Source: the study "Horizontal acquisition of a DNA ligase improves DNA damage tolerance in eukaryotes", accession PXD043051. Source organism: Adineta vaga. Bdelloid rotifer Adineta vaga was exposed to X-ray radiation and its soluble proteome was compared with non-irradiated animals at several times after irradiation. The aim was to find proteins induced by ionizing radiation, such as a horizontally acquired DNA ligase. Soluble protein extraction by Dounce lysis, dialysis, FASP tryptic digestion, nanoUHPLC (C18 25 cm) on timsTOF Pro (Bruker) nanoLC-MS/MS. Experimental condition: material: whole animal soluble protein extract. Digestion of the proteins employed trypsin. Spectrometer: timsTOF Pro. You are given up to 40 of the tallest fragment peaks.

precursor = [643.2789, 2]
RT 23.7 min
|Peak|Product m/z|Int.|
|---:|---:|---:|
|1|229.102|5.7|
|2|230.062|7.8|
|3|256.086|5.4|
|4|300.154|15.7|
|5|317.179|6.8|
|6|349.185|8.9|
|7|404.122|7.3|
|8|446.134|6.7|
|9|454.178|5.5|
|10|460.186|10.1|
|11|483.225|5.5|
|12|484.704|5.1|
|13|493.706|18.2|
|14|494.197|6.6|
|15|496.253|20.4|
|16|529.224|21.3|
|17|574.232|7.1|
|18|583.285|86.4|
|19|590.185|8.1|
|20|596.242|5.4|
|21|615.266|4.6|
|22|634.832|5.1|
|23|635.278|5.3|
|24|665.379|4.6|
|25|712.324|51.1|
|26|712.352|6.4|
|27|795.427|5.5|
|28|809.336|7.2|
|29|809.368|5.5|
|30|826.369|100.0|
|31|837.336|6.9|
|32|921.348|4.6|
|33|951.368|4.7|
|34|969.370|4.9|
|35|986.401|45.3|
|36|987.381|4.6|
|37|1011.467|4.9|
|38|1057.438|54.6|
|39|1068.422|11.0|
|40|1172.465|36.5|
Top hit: IDAC[Carbamidomethyl]NESFSSR
Confidence in the match: secure
Formula: C51H80N16O21S
Theoretical neutral mass: 1284.5405 Da
Mass error: +2.2 ppm
Explained intensity: 78%
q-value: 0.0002
Observed mass: 1284.543 Da
Residues whose order the peaks leave open: S9-R11
Explained peaks: y3 +SSR 349.185 | y4 +F 496.253 | y5 +S 583.285 | y6 +E 712.324 | y7 +N 826.369 | y8 +C[Carbamidomethyl] 986.401 | y8^2 493.706 | y9 +A 1057.438 | y9^2 529.224 | y10 +D 1172.465 | b3 +IDA 300.154 | b4 +C[Carbamidomethyl] 460.186 | b5 +N 574.232 | y7-17 809.336 | y8-17 969.370 | y8-18^2 484.704 | C[Carbamidomethyl]NE internal 404.122